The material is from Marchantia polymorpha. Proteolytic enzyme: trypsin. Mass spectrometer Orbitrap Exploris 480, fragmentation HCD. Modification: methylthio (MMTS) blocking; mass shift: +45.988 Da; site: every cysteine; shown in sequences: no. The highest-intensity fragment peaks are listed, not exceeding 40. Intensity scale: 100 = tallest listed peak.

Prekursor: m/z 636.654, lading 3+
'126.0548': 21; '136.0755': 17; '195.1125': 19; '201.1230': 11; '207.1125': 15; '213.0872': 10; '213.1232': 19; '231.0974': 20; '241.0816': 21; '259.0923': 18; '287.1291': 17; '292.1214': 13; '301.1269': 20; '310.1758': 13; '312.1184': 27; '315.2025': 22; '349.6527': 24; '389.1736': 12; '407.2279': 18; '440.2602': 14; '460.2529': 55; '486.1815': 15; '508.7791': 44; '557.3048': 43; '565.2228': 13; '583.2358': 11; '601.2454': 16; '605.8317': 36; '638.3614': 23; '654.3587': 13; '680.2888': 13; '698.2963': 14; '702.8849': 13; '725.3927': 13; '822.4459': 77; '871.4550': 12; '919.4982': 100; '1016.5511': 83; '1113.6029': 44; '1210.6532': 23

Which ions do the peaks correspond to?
[(440.2602, "y4"), (638.3614, "y6"), (725.3927, "y7"), (822.4459, "y8"), (919.4982, "y9"), (460.2529, "y9^2+"), (1016.5511, "y10"), (508.7791, "y10^2+"), (1113.6029, "y11"), (557.3048, "y11^2+"), (1210.6532, "y12"), (605.8317, "y12^2+"), (654.3587, "y13^2+"), (702.8849, "y14^2+"), (259.0923, "b2"), (601.2454, "b6"), (698.2963, "b7"), (241.0816, "b2-H2O"), (312.1184, "b3-H2O"), (486.1815, "b5-H2O"), (583.2358, "b6-H2O"), (680.2888, "b7-H2O"), (231.0974, "a2"), (195.1125, "internal PP")]

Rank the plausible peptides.
EEASSPPPPPPPSPTPAPR 99%

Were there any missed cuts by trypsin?
No.

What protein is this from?
Acetyltransferase component of pyruvate dehydrogenase complex (AXG93_3822s1260, A0A176WJT1), residues 398 to 416 (other genes whose proteins hold it: 1).

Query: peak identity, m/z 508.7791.
m/z 508.7791: y10^2+, the last 10 residues (PPPSPTPAPR), charge 2+.

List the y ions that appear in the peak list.
y4, y6, y7, y8, y9, y10, y11, y12, y13 and y14.